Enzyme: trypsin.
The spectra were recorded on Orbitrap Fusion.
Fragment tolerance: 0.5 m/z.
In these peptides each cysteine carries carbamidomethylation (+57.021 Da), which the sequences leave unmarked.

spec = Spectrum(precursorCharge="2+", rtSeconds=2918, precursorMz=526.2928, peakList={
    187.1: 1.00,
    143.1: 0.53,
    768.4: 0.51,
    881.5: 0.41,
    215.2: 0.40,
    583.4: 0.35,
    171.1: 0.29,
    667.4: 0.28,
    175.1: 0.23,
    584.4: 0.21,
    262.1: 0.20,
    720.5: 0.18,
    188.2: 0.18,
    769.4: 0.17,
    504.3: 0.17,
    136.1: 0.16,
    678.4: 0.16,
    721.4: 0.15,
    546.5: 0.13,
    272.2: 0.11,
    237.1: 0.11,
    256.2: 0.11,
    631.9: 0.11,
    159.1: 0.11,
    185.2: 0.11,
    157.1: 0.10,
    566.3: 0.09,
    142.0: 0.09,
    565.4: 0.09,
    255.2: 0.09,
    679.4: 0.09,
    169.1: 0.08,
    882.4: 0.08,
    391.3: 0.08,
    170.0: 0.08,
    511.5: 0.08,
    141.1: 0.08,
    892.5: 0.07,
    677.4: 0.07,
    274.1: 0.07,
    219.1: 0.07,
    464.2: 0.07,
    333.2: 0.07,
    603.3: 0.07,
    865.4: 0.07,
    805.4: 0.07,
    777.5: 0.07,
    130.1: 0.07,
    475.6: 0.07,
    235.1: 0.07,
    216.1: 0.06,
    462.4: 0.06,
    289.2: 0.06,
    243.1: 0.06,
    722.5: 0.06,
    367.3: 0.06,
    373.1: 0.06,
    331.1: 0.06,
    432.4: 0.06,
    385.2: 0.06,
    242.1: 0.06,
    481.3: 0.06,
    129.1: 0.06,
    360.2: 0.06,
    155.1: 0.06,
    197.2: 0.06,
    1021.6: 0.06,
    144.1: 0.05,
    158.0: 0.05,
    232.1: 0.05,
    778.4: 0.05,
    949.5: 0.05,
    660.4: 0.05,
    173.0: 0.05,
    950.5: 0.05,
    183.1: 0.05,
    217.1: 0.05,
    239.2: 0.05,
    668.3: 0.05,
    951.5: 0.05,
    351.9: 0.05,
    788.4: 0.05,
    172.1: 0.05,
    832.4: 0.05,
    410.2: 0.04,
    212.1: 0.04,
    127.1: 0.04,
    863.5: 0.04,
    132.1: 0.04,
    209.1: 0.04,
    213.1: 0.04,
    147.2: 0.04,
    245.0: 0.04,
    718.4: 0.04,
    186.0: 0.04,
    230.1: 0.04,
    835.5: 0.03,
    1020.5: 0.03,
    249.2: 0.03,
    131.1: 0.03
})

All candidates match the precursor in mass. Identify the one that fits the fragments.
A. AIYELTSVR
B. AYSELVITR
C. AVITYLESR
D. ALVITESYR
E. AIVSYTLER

C, sequence AVITYLESR. Count of matched b and y ions: 6 for A, 3 for B, 9 for C, 3 for D and 3 for E.

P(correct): 0.99
Fragment ions: [(143.1, "a2"), (768.4, "y6"), (881.5, "y7"), (171.1, "b2"), (667.4, "y5"), (175.1, "y1"), (262.1, "y2"), (769.4, "y6 isotope"), (504.3, "y4"), (136.1, "imm(Y)"), (256.2, "a3"), (157.1, "y1-H2O"), (882.4, "y7 isotope"), (391.3, "y3"), (367.3, "b4-H2O"), (385.2, "b4"), (668.3, "y5 isotope"), (863.5, "y7-H2O")]